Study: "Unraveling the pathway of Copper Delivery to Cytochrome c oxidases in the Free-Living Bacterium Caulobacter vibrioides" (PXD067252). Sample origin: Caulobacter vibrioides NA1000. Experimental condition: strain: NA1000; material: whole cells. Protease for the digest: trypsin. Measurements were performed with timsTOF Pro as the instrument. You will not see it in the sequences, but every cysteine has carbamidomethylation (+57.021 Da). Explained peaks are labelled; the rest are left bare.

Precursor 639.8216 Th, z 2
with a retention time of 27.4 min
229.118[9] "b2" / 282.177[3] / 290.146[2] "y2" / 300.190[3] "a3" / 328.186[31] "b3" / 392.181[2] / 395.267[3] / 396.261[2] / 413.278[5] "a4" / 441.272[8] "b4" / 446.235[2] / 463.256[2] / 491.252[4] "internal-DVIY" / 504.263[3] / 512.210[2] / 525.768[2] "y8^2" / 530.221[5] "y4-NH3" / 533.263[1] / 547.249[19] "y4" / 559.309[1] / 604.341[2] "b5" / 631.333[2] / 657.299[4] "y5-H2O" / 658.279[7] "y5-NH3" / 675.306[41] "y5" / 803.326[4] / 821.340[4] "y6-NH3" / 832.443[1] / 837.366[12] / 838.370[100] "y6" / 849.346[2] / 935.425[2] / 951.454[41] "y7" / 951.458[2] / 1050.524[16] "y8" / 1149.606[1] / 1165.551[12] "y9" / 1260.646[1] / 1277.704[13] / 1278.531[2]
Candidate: IDVIYQQEDR [0.99]
Formula: C55H87N15O20
Theoretical neutral mass: 1277.6252 Da
Precursor mass error: +2.7 ppm
Share of listed intensity explained: 83%
Cleavages seen: 7 of 9
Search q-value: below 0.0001
Protein match: LPS-assembly protein LptD (lptD, A0A0H3CA88)
Protein positions: 767-776
Protein's organism: Caulobacter vibrioides